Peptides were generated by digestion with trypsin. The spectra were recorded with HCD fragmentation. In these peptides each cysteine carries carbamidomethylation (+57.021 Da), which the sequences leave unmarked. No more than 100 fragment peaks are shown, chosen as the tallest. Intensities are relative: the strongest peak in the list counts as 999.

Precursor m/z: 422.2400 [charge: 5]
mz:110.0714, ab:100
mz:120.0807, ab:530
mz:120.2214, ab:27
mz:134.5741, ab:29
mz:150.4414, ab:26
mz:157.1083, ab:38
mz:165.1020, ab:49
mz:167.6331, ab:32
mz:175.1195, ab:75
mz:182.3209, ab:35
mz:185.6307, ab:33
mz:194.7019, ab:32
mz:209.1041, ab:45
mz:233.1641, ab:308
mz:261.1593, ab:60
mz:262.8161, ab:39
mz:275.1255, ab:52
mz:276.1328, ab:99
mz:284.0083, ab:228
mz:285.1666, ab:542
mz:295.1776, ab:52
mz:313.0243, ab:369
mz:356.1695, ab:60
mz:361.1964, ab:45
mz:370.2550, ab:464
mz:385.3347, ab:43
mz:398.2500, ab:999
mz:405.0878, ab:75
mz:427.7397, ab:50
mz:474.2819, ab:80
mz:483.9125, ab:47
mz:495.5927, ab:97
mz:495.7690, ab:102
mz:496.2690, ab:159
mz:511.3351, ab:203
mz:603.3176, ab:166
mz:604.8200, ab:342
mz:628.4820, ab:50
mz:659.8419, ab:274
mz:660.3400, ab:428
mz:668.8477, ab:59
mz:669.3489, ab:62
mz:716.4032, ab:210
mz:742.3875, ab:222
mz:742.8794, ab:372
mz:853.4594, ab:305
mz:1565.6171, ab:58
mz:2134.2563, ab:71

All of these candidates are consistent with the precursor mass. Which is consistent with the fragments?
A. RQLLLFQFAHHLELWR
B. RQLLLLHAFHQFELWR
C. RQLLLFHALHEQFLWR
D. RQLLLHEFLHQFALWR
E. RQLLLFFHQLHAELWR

A fits best. For the b and y ions, the match counts are 13 for A, 8 for B, 8 for C, 7 for D and 9 for E.

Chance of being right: 99%
Fragment matches:
* 398.2500 = b3
* 285.1666 = b2
* 120.0807 = imm(F)
* 370.2550 = a3
* 660.3400 = y10-NH3++
* 604.8200 = y9++
* 233.1641 = internal-LF-CO
* 853.4594 = y6
* 659.8419 = y10-H2O++
* 742.3875 = y11++
* 716.4032 = y5
* 511.3351 = b4
* 603.3176 = y4
* 495.7690 = y7++
* 110.0714 = imm(H)
* 276.1328 = internal-FQ
* 474.2819 = y3
* 175.1195 = y1
* 669.3489 = y10++ isotope
* 356.1695 = internal-FAH
* 261.1593 = internal-LF
* 668.8477 = y10++
* 275.1255 = internal-HH
* 209.1041 = internal-AH
* 361.1964 = y2
* 157.1083 = y1-H2O
* 134.5741 = b2-NH3++